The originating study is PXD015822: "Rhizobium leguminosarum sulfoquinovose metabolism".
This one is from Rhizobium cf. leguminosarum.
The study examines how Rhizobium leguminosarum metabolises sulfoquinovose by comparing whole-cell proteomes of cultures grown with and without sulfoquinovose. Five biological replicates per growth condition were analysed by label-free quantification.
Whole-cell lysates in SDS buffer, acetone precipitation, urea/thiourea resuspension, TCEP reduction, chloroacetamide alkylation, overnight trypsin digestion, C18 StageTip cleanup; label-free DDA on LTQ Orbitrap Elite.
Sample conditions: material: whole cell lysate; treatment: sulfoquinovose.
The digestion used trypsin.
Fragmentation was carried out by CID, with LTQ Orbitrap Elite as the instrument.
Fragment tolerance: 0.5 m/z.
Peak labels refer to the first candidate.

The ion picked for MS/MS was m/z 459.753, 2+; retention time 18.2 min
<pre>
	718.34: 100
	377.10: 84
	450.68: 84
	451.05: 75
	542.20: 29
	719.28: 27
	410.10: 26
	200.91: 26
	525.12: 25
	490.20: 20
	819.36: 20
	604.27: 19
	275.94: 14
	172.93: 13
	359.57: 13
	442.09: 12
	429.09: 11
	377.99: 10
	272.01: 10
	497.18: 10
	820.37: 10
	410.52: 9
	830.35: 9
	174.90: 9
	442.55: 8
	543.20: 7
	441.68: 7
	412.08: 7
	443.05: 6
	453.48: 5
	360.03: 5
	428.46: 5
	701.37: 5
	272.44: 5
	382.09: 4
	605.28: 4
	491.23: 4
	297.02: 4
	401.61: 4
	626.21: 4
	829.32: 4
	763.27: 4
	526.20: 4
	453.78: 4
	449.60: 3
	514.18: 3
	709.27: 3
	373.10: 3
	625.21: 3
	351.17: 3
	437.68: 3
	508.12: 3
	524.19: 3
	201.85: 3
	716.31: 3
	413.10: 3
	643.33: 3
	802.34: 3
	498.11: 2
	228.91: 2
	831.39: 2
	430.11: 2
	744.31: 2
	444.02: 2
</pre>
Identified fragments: y1 +R = 174.90, y2 +T = 275.94, y3 +T = 377.10, y4 +I = 490.20, y5 +N = 604.27, y6 +N = 718.34, y6++ = 359.57, y7 +T = 819.36, y7++ = 410.10, b2 +VT = 200.91, b4 +NN = 429.09, b5 +I = 542.20, b6 +T = 643.33, b7 +T = 744.31, y7-NH3 = 802.34, b3-H2O = 297.02, b4-NH3 = 412.08, b5-H2O = 524.19, b5-NH3 = 525.12, b6-H2O = 625.21, b6-NH3 = 626.21, a2 = 172.93, a5 = 514.18, a7 = 716.31, precursor-H2O++ = 450.68, y3 isotope = 377.99, b4-NH3 isotope = 413.10, b4 isotope = 430.11, y4 isotope = 491.23, b5-NH3 isotope = 526.20, b5 isotope = 543.20, y5 isotope = 605.28, y6 isotope = 719.28, y7 isotope = 820.37
Call: VTNNITTR - 0.99
PTMs: none
Measured neutral mass: 917.491 Da